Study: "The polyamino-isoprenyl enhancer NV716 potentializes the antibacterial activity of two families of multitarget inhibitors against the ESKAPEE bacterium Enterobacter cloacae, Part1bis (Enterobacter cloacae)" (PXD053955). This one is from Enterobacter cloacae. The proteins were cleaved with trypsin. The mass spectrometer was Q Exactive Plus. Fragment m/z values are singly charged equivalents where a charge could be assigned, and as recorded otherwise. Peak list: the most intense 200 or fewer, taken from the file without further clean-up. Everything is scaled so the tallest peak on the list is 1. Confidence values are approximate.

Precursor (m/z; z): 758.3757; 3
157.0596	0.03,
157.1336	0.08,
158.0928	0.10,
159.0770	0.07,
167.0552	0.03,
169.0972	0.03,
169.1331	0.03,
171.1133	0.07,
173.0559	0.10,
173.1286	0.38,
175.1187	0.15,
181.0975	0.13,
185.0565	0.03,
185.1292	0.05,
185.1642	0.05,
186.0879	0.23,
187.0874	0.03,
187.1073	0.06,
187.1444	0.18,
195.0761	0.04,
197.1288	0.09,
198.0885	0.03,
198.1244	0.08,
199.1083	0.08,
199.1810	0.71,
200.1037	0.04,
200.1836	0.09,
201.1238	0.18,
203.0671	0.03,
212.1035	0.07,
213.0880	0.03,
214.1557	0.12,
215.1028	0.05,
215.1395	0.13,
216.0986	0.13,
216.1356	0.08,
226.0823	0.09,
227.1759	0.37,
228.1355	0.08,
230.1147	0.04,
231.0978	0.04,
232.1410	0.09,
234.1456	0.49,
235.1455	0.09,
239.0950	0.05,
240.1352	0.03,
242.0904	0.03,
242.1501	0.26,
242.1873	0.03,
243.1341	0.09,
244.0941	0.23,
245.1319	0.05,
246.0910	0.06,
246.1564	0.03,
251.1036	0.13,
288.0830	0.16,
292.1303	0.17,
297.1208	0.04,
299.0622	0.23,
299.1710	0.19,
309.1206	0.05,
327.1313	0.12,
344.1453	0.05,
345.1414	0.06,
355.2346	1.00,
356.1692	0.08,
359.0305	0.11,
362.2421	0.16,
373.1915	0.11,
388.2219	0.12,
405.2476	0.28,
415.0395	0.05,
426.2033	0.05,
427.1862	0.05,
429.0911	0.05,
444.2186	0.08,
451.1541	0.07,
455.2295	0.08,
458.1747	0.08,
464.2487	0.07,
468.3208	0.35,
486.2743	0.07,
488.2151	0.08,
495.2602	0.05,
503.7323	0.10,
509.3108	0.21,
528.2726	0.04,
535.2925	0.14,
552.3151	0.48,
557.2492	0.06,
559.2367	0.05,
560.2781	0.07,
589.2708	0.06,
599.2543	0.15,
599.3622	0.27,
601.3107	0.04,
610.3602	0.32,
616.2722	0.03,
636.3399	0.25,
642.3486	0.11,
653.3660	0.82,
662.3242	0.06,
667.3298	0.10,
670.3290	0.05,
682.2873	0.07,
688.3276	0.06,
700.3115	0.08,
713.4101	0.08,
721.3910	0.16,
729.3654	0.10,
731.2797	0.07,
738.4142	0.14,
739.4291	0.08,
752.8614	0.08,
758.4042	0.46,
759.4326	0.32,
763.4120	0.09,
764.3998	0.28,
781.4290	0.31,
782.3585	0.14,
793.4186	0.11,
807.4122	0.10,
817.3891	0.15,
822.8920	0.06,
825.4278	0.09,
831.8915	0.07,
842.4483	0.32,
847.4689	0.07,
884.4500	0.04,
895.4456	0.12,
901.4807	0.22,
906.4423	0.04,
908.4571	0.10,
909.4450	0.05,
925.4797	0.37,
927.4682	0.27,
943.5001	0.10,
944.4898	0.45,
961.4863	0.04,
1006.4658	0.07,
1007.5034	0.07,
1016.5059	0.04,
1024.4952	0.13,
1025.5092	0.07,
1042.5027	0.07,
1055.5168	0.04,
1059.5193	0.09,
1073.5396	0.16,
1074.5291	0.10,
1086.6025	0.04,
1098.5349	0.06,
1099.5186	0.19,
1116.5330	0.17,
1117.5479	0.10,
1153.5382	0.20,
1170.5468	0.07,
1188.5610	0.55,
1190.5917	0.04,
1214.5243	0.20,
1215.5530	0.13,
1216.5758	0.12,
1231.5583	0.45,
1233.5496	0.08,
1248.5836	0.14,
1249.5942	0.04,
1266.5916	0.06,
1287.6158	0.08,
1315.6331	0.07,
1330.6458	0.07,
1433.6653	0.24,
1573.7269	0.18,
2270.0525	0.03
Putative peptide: LIQLMNETVDGDYQTFK[Carbamyl]SK
Posterior probability: 0.90
Calculated mass: 2272.1045 Da | Share of listed intensity explained: 51% | Backbone bonds with an ion: 16 of 18 | Precursor neutral mass: 2272.105 Da | Order not shown by the fragments: S18-K19
Ions assigned: 173.0559 -> internal-DG, 173.1286 -> internal-TV-CO, 187.1073 -> internal-VD-CO, 199.1810 -> a2, 200.1836 -> a2 M+1, 201.1238 -> internal-TV, 212.1035 -> internal-QT-H2O, 213.0880 -> internal-ET-H2O, 214.1557 -> internal-IQ-CO, 215.1028 -> internal-VD, 216.0986 -> internal-NE-CO, 216.1356 -> y2-H2O, 226.0823 -> internal-NE-H2O, 227.1759 -> b2, 230.1147 -> internal-QT, 231.0978 -> internal-ET, 234.1456 -> y2, 242.1501 -> internal-IQ, 244.0941 -> internal-NE, 245.1319 -> internal-LM, 246.0910 -> internal-MN, 288.0830 -> internal-DGD, 292.1303 -> internal-YQ, 327.1313 -> internal-NET-H2O, 345.1414 -> internal-NET, 355.2346 -> b3, 373.1915 -> internal-QLM, 388.2219 -> y3-NH3, 405.2476 -> y3, 468.3208 -> b4, 486.2743 -> internal-IQLM, 535.2925 -> y4-NH3, 552.3151 -> y4, 599.3622 -> b5, 636.3399 -> y5-NH3, 653.3660 -> y5, 713.4101 -> b6, 763.4120 -> y6-H2O, 764.3998 -> y6-NH3, 781.4290 -> y6, 825.4278 -> b7-NH3, 842.4483 -> b7, 925.4797 -> b8-H2O, 927.4682 -> y7-NH3, 943.5001 -> b8, 944.4898 -> y7, 1042.5027 -> y8-NH3, 1055.5168 -> b18-NH3 2+, 1059.5193 -> y8, 1098.5349 -> y9-H2O, 1099.5186 -> y9-NH3, 1116.5330 -> y9, 1214.5243 -> y10-NH3, 1231.5583 -> y10, 1330.6458 -> y11